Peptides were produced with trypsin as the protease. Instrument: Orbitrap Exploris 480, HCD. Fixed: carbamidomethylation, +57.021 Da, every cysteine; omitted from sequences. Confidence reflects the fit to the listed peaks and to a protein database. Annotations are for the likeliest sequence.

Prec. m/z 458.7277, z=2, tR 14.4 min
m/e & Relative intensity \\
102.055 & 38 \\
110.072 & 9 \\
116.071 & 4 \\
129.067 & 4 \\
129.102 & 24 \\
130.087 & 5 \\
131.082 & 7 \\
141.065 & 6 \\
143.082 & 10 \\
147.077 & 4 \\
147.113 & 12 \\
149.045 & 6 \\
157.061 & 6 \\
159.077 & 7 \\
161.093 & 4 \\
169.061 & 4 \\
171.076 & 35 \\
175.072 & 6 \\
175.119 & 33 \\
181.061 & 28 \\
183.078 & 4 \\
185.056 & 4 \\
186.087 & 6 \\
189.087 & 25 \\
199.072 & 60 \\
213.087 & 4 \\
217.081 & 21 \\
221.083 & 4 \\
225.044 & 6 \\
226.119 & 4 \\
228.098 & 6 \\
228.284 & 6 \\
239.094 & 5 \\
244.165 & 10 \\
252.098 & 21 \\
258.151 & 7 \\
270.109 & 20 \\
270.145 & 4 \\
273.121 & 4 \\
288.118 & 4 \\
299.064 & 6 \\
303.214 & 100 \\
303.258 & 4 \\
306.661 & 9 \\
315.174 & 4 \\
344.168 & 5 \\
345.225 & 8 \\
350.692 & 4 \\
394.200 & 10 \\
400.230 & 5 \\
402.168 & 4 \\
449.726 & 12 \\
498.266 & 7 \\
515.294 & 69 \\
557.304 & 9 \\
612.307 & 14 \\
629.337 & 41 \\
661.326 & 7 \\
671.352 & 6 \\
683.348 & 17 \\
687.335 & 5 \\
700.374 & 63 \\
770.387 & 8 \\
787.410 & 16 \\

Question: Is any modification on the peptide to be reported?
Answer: Yes, the following: acetylation on the N-terminus.

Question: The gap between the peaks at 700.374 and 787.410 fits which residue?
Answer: Here the gap is 87.036, a match for serine (S) with its residue mass of 87.032.

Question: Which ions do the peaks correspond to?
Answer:
a1+: 102.055
internal SA-CO: 131.082
internal SA-H2O: 141.065
internal SA: 159.077
y1+: 175.119
internal AN: 186.087
a2+: 189.087
b2-H2O+: 199.072
internal PD: 213.087
b2+: 217.081
y4++: 258.151
b3-H2O+: 270.109
internal SAN: 273.121
b3+: 288.118
y2+: 303.214
y5-NH3++: 306.661
y5++: 315.174
y6++: 350.692
y7++: 394.200
y3-H2O+: 400.230
b4+: 402.168
p-H2O++: 449.726
y4-NH3+: 498.266
y4+: 515.294
y5-NH3+: 612.307
y5+: 629.337
y6-NH3+: 683.348
y6+: 700.374
y7-NH3+: 770.387
y7+: 787.410

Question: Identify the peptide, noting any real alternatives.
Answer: [+42.0106]-SSANPDKR
Confidence: 90%

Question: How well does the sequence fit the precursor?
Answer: The expected m/z is 458.7278, making the error -0.2 ppm.